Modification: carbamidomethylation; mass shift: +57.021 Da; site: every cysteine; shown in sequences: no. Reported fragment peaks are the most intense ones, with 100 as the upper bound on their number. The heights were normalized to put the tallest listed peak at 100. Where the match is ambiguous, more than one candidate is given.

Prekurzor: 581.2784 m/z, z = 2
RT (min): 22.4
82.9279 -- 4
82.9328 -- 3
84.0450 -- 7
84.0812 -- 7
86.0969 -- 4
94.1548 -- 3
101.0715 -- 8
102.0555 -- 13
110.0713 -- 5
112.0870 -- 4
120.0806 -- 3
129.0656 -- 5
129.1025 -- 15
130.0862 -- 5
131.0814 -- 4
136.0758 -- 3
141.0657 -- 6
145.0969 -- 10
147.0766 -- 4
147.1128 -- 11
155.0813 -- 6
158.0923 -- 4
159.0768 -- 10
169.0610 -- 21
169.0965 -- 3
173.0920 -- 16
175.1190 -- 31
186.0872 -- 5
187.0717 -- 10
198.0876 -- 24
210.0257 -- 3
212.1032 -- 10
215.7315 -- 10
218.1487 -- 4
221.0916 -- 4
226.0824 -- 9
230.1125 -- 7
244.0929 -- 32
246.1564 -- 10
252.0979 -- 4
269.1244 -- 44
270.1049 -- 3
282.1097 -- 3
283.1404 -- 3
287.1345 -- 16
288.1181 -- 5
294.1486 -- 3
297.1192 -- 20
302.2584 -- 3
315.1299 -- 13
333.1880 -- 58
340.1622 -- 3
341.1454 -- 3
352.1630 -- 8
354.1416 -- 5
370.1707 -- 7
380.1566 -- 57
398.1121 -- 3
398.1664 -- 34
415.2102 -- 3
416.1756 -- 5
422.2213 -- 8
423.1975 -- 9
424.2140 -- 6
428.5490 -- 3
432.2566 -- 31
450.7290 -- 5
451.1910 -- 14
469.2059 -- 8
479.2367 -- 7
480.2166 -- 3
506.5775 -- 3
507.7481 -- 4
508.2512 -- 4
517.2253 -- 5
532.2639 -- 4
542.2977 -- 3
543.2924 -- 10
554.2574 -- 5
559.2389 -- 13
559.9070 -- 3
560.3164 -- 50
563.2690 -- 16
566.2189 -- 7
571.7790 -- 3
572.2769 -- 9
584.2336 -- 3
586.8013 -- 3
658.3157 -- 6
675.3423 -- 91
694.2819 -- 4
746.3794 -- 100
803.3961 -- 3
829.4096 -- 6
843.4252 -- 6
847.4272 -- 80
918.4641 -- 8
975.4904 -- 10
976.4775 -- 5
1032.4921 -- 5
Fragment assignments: y1 at 175.12, y2 at 246.16, y3 at 333.19, y4 at 432.26, y5 at 560.32, y6 at 675.34, y7 at 746.38, y8 at 847.43, y8^2 at 424.21, y9 at 918.46, y10 at 975.49, b2 at 187.07, b3 at 244.09, b4 at 315.13, b5 at 416.18, y1-NH3 at 158.09, y5-NH3 at 543.29, y6-NH3 at 658.32, y8-H2O at 829.41, y8-H2O^2 at 415.21, y9-H2O^2 at 450.73, y10-H2O^2 at 479.24, y11-H2O^2 at 507.75, b2-H2O at 169.06, b3-H2O at 226.08, b4-H2O at 297.12, b5-H2O at 398.17, b6-H2O at 469.21, b7-H2O at 584.23, a1 at 102.06, a2 at 159.08, a4 at 287.13, precursor-H2O^2 at 572.28, int GA at 129.07, int AT-CO at 145.10, int AT-H2O at 155.08, int AT at 173.09, int GGA at 186.09, int GAT-H2O at 212.10, int GAT at 230.11, int TAD at 288.12, Imm-E-H2O at 84.05, Imm-Q at 101.07, Imm-R-NH3 at 112.09, y11-H2O^2+i at 508.25
Match: EGGATADQVSAR [99%]
Modified residues: none; Calculated mass: 1160.5422 Da; Precursor mass error: +0.1 ppm; Intensity explained: 67%; Backbone bonds with an ion: 10 of 11; Protein's organism: Ectocarpus siliculosus

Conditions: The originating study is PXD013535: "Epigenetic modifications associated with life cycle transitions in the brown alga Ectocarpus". The sample comes from Ectocarpus siliculosus. Experimental condition: strain: Ec32; material: histones from isolated nuclei; extract: acid-extracted histones, SDS-PAGE gel band, protease digest. Enzyme used for proteolysis: trypsin. Fragmentation: HCD; instrument: Q Exactive HF-X.